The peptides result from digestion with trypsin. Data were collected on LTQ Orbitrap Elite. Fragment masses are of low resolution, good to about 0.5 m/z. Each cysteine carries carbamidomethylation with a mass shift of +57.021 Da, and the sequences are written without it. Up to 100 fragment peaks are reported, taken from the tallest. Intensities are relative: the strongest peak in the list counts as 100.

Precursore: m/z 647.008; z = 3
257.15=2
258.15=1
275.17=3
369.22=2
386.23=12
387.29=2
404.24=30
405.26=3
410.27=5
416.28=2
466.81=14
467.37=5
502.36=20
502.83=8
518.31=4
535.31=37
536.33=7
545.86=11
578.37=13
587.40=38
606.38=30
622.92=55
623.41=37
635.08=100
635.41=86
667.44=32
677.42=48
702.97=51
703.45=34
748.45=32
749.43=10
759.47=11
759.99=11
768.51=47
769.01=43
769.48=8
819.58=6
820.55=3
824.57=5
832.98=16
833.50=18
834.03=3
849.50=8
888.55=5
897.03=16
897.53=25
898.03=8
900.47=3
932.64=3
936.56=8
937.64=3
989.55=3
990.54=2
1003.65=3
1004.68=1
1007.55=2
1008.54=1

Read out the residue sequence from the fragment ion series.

The 3+ precursor ion, m/z 647.008, has neutral mass 1938.002 Da.

In the y series, reading runs from the C-terminus and begins at water plus a proton (19.018):
y2 275.17: +256.15 = possibly K/Q + K/Q
y3 404.24: +129.07 = E
y4 535.31: +131.07 = M
y5 606.38: +71.07 = A
y6 677.42: +71.04 = A
y7 748.45: +71.03 = A
y8 849.50: +101.05 = T
y9 936.56: +87.06 = S
y10 1007.55: +70.99 = A
Subtracting the last y ion from MH+: 931.46 = a stretch of undetermined residues

b series, read from the N-terminus, beginning at a proton (1.007):
b? 819.58: +818.57 = a stretch of undetermined residues
b? 932.64: +113.06 = L/I
b? 1003.65: +71.01 = A

From these steps alone: <gap 818.57>LASTAAAME<gap 256.15>. L is written for L/I.

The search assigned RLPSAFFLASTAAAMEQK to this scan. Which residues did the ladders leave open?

RLPSAFF weighs 818.444, for the gap of 818.57.
QK weighs 256.154, for the gap of 256.15.
Its calculated mass is 1938.003 Da, and the precursor gives 1938.002.

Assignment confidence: confident, 99%
Annotation: 275.17 = y2, 386.23 = y3-H2O, 404.24 = y3, 405.26 = y3 isotope, 410.27 = b7^2+, 466.81 = b8^2+, 502.36 = b9^2+, 518.31 = y4-NH3, 535.31 = y4, 536.33 = y4 isotope, 545.86 = b10^2+, 587.40 = b11-H2O^2+, 606.38 = y5, 622.92 = b12-H2O^2+, 667.44 = b13^2+, 677.42 = y6, 702.97 = b14^2+, 748.45 = y7, 749.43 = y7 isotope, 759.47 = b15-H2O^2+, 768.51 = b15^2+, 819.58 = b7, 820.55 = b7 isotope, 832.98 = b16^2+, 849.50 = y8, 897.03 = b17^2+, 932.64 = b8, 936.56 = y9, 937.64 = y9 isotope, 989.55 = y10-H2O, 990.54 = y10-H2O isotope, 1003.65 = b9, 1004.68 = b9 isotope, 1007.55 = y10, 1008.54 = y10 isotope